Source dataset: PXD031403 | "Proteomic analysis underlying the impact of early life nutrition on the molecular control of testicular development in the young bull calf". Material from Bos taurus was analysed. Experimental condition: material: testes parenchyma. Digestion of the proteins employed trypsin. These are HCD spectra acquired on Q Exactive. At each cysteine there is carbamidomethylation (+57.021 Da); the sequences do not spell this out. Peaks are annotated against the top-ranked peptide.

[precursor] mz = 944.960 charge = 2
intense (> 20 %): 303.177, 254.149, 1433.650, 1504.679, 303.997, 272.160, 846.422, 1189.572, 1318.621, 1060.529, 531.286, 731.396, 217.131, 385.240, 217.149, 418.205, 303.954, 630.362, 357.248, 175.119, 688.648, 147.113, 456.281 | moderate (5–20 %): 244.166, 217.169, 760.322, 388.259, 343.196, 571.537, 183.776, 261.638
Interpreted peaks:
y1 +R	175.119
y2 +Q	303.177
y3 +D	418.205
y4 +L	531.286
y5 +V	630.362
y6 +T	731.396
y7 +D	846.422
y9 +DV	1060.529
y10 +E	1189.572
y11 +E	1318.621
y12 +D	1433.650
y13 +A	1504.679
b3 +ASL	272.160
b4 +L	385.240
b5 +A	456.281
b3-H2O	254.149
a3	244.166
a4	357.248
Leading candidate: ASLLADEEDVDTVLDQR 0.99
Modifications: none | Calculated monoisotopic mass: 1887.9062 Da | Bonds covered: 13 of 16 | Protein's organism: Bos taurus | Measured neutral mass: 1887.905 Da